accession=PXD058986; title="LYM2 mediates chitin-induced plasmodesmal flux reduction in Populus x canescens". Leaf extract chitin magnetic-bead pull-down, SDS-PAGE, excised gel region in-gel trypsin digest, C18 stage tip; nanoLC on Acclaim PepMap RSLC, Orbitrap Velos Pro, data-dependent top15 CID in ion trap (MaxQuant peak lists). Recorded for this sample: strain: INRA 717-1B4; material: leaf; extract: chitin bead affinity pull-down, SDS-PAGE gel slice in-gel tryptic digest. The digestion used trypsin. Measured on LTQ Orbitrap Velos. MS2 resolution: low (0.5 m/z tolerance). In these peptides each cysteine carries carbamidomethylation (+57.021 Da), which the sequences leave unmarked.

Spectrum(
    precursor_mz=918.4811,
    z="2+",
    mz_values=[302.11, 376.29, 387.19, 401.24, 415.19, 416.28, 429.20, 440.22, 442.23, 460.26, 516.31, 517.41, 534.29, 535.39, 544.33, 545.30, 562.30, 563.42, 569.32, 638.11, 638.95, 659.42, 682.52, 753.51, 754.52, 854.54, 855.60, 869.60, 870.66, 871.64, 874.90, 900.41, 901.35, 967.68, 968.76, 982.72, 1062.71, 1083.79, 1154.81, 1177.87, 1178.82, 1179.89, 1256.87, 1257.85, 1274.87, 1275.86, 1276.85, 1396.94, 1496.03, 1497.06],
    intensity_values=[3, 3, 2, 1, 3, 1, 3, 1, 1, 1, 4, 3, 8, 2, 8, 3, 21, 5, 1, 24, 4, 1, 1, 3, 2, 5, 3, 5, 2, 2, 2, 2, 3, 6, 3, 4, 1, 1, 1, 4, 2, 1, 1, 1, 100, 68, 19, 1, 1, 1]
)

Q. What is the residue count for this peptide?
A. 17 residues long.

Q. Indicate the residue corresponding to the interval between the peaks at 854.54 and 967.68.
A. Measured gap 113.14 versus residue mass 113.08: a match to leucine or isoleucine (L/I).

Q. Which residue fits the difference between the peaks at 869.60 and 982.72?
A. Gap: 113.12 | Match: leucine or isoleucine (L/I) | Residue mass: 113.08

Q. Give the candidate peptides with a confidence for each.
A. FDEGLPPILTALEVQGH [99%]

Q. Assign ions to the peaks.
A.
a5 534.29
b5-18 544.33
b5-18 13C 545.30
b5 562.30
b5 13C 563.42
y12(2+) 638.11
b6 659.42
y6 682.52
y7 753.51
y8 854.54
y8 13C 855.60
b8 869.60
b8 13C 870.66
y9 967.68
y9 13C 968.76
b9 982.72
y10-18 1062.71
y11 1177.87
y11 13C 1178.82
y12-18 1256.87
y12 1274.87
y12 13C 1275.86

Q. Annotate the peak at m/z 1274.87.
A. The signal at m/z 1274.87 corresponds to y12, namely the last 12 residues (PPILTALEVQGH), charge 1+.